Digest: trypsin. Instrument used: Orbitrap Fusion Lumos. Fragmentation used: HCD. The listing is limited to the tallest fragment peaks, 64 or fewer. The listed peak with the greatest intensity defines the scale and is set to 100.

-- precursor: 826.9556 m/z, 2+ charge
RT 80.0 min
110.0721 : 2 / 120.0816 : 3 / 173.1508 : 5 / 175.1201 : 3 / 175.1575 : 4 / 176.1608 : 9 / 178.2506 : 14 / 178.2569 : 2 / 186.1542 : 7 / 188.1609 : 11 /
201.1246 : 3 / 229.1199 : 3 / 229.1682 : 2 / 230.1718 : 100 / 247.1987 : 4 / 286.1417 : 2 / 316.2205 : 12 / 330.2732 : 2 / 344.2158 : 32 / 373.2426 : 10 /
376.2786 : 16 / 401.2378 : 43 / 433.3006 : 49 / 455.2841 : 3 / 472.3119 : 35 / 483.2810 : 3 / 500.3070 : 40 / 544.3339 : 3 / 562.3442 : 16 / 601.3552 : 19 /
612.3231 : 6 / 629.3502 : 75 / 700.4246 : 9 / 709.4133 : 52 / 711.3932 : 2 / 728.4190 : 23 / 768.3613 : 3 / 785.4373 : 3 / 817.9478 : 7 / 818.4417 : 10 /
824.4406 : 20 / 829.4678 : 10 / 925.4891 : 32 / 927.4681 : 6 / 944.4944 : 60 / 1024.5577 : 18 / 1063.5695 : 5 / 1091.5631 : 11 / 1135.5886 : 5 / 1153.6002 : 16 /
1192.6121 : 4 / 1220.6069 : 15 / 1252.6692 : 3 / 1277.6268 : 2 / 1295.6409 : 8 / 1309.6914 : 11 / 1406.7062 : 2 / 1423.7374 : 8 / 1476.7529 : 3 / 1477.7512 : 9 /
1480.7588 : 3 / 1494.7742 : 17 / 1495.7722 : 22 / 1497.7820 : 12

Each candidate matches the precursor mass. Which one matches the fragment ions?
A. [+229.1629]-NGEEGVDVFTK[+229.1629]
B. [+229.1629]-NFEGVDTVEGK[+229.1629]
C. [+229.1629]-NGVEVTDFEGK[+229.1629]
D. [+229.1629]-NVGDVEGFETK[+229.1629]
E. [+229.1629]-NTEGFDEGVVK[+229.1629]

C

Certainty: confident, 99%
Annotation: imm(F) (120.0816), internal VT (201.1246), internal VE (229.1199), tag ion (230.1718), internal GVE (286.1417), a1 (316.2205), b1 (344.2158), a2 (373.2426), y1 (376.2786), b2 (401.2378), y2 (433.3006), a3 (472.3119), b3-NH3 (483.2810), b3 (500.3070), y3-H2O (544.3339), y3 (562.3442), a4 (601.3552), b4-NH3 (612.3231), b4 (629.3502), a5 (700.4246), y4 (709.4133), b5-NH3 (711.3932), b5 (728.4190), parent-H2O++ (817.9478), parent-NH3++ (818.4417), y5 (824.4406), b6 (829.4678), y6 (925.4891), b7-NH3 (927.4681), b7 (944.4944), y7 (1024.5577), a8 (1063.5695), b8 (1091.5631), y8-H2O (1135.5886), y8 (1153.6002), a9 (1192.6121), b9 (1220.6069), y9 (1252.6692), b10 (1277.6268), y10 (1309.6914)